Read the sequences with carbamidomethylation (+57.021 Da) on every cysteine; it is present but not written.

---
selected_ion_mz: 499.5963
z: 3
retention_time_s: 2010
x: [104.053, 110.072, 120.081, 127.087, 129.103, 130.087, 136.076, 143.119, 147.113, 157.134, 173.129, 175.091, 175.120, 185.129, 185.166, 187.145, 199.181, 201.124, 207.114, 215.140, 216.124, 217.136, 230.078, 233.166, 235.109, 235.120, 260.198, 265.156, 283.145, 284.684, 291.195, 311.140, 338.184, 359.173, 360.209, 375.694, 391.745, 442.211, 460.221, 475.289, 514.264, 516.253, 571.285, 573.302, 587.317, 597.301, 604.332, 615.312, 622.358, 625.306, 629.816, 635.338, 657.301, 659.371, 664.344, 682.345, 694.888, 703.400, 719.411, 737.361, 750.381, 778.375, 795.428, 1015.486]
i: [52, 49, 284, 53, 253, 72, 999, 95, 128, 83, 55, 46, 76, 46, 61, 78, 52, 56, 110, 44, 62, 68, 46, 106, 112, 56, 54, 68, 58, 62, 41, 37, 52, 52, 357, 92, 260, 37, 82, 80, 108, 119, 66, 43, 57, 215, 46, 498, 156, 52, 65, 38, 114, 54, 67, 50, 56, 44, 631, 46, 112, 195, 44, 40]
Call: LRDETYPFNTLK
Conf.: 99%
Elemental formula: C68H105N17O21; Cleavages seen: 7 of 11; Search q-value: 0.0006; Precursor neutral mass: 1495.767 Da; Order taken from the database: L1-E4, N9-T10
Assigned peaks: 136.076 imm Y | 719.411 y6 | 615.312 b5 | 360.209 y6 2+ | 120.081 imm F | 129.103 y1-H2O | 597.301 b5-H2O | 778.375 b6 | 622.358 y5 | 147.113 y1 | 750.381 a6 | 514.264 b4 | 460.221 PFNT internal | 475.289 y4 | 187.145 TL-CO internal | 130.087 y1-NH3 | 587.317 a5 | 260.198 y2 | 127.087 b2-NH3 2+ | 359.173 PFN internal | 215.140 TL internal | 573.302 PFNTL internal

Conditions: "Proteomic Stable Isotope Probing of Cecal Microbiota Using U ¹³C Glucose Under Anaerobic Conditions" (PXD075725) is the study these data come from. Recorded for this sample: organism: mouse cecal microbiota; treatment: 100% U-13C glucose labelling; medium: deoxygenated M9 medium with 0.3 g/L sodium thioglycolate; setting: anaerobic incubation. Enzyme used for proteolysis: trypsin. Instrument used: Orbitrap Fusion Lumos. Fragmentation used: HCD.